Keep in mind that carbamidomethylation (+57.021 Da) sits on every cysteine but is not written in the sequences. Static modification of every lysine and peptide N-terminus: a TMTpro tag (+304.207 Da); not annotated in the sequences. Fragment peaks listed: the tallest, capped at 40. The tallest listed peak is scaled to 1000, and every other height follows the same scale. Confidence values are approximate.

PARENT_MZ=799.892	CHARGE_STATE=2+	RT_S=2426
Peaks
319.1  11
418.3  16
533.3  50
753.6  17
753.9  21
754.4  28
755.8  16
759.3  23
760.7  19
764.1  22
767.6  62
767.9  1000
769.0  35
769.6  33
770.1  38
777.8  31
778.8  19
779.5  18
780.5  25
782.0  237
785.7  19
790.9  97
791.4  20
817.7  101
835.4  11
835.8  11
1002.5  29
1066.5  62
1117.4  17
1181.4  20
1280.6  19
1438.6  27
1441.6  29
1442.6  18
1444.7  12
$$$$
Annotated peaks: 319.1 [y3] | 1066.5 [y11] | 418.3 [b1] | 533.3 [b2] | 1280.6 [b10] | 790.9 [p-18^2]
Best hit: LDSANGM(ox)AAESGR
Conf.: strong
Molecular formula: C57[13C]7H108N18[15N]2O25S | Matched intensity: 11% | Backbone bonds with an ion: 3 of 12 | Protein match: Transcription termination factor Rho (rho, A0A291QGB5) | Protein positions: 369-381 | Organism: Streptomyces formicae | Measured neutral mass: 1597.769 Da

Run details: The sample material stems from Streptomyces formicae. The sample: material: whole-cell biomass; medium: SFM agar; time: 5 days growth. The protease here was trypsin. The instrument was Orbitrap Eclipse, and the fragmentation method was CID. The fragment scans are low resolution (about ±0.5 m/z).